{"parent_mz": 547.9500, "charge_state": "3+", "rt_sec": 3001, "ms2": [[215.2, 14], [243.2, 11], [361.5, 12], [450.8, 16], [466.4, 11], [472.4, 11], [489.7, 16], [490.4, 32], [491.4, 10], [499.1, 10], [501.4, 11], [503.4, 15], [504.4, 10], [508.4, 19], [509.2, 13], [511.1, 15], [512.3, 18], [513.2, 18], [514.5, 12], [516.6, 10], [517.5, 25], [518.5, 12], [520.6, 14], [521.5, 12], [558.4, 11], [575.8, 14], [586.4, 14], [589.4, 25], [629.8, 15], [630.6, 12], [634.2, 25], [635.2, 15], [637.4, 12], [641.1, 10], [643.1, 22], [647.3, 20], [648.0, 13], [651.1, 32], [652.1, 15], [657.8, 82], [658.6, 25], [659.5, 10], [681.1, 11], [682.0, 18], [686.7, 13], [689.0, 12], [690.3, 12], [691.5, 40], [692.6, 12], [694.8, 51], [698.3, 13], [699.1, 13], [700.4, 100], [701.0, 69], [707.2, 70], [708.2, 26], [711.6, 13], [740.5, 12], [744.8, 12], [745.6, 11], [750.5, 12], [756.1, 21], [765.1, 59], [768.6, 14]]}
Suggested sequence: LEDQKYDLEYVVK - 99%
Mods: none | Mass error: -1.0 ppm | Share of listed intensity explained: 23% | Backbone bonds with an ion: 6 of 12 | Measured neutral mass: 1640.828 Da | Order not fixed by the main ion series: Q4-D7, Y10-K13
Peak identities: a(2) = 215.2 | b(2) = 243.2 | y(4)-H2O = 490.4 | y(4)-H2O 13C = 491.4 | b(8)++ = 503.4 | y(4) = 508.4 | y(5) = 637.4 | y(10)++ = 643.1 | y(11)++ = 700.4 | y(6) = 750.5 | y(12)++ = 765.1

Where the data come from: Species of origin: Drosophila melanogaster. Tandem affinity purification (protein G/streptavidin GSTAP tag, TEV cleavage) of dipeptide proteins from fly heads; trypsin digestion; C8 tip cleanup; nanoLC C18 90 min gradient; LTQ Orbitrap Velos top-15 DDA with CID; Mascot search. Experimental condition: material: brain (adult neurons); genotype: elavGS-driven polyPR (90-100 repeats) with GSTAP tag; treatment: bait: polyPR; extract: tandem affinity purification (GSTAP). The digesting enzyme was trypsin. Which instrument and fragmentation? LTQ Orbitrap Velos and CID. Fragment tolerance: 0.5 m/z.